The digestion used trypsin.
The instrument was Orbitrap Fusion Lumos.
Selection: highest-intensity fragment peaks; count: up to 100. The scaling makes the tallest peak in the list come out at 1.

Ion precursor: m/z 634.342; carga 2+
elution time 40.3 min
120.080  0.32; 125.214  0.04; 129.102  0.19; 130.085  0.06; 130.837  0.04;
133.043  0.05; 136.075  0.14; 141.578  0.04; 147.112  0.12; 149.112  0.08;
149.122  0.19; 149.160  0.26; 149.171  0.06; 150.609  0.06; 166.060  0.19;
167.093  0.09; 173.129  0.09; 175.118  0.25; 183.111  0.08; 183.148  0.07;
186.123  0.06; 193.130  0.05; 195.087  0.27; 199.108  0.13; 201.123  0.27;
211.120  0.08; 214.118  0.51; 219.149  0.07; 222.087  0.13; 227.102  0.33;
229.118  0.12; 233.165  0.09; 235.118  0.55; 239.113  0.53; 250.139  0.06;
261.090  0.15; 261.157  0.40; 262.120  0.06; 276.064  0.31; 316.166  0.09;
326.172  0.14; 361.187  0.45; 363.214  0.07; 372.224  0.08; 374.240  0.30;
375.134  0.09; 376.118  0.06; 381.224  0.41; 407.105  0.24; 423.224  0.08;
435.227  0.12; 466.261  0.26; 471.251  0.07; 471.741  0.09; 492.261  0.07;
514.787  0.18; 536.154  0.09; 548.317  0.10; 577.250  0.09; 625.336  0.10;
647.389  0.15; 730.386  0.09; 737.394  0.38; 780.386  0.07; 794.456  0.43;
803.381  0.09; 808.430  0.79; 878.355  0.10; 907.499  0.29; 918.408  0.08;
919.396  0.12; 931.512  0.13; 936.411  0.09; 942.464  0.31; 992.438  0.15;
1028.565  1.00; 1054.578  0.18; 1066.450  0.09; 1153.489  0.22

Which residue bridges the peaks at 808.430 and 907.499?
gap=99.069; residue=valine (V); residue mass=99.068

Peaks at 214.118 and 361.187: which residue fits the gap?
The spacing of 147.069 matches phenylalanine (F), whose residue mass is 147.068.

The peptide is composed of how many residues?
Residue count: 12.

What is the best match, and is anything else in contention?
1. VNFVAGAVEPHK - confident, 99%

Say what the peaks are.
120.080 Imm-F, 129.102 y1-H2O, 130.085 y1-NH3, 147.112 y1, 186.123 a2, 214.118 b2, 326.172 int(VEP), 361.187 b3, 363.214 y3-H2O, 381.224 y3, 492.261 y4-H2O, 625.336 precursor-H2O++, 737.394 y7, 808.430 y8, 907.499 y9
Another precursor seems to contribute: THPHFVIPYR, charge 2, m/z 633.84; its peaks: 175.118 y1, 239.113 b2, 548.317 y4, 647.389 y5, 794.456 y6, 931.512 y7, 1028.565 y8